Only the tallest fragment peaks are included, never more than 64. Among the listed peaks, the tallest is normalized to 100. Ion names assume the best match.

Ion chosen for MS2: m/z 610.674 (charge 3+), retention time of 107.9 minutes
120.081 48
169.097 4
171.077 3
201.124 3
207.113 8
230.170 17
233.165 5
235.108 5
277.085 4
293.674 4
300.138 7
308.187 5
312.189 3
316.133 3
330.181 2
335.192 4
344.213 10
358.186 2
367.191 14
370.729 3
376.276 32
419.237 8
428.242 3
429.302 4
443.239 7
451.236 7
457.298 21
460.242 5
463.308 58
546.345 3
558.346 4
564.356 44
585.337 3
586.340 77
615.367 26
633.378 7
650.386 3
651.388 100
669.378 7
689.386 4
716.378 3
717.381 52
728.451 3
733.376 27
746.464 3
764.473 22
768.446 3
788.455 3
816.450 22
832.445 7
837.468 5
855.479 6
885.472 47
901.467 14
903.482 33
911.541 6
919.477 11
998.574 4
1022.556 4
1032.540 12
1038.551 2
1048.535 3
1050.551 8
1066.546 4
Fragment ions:
376.276  y1
463.308  y2
564.356  y3
651.388  y4
764.473  y5
911.541  y6
998.574  y7
344.213  b1
457.298  b2
586.340  b3
733.376  b4
832.445  b5
919.477  b6
1066.546  b7
546.345  y3-H2O
633.378  y4-H2O
746.464  y5-H2O
669.378  b4-CH4SO
768.446  b5-CH4SO
855.479  b6-CH4SO
901.467  b6-H2O
1048.535  b7-H2O
429.302  a2
558.346  a3
1038.551  a7
201.124  internal-LS
207.113  internal-SF-CO
235.108  internal-SF
277.085  internal-EM[+15.9949]
120.081  F immonium
230.170  tag ion
Candidates, best first:
1) [+229.1629]-NLEM[+15.9949]VSFLSTSK[+229.1629]	0.99
Elemental formula: C75[13C]8H138N16[15N]2O25S; Matched intensity: 64%; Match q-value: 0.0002; Measured neutral mass: 1829.000 Da; Stretches of unproven order: none

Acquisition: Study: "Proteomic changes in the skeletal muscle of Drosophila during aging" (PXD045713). The sample originates from Drosophila melanogaster. Experimental condition: run type: fraction series; strain: w1118; material: thorax (skeletal muscle), male; mixed conditions: age 1 week and 8 weeks; fraction: 9. Enzymatic digestion was performed using trypsin. Spectra were recorded on Orbitrap Fusion using HCD fragmentation.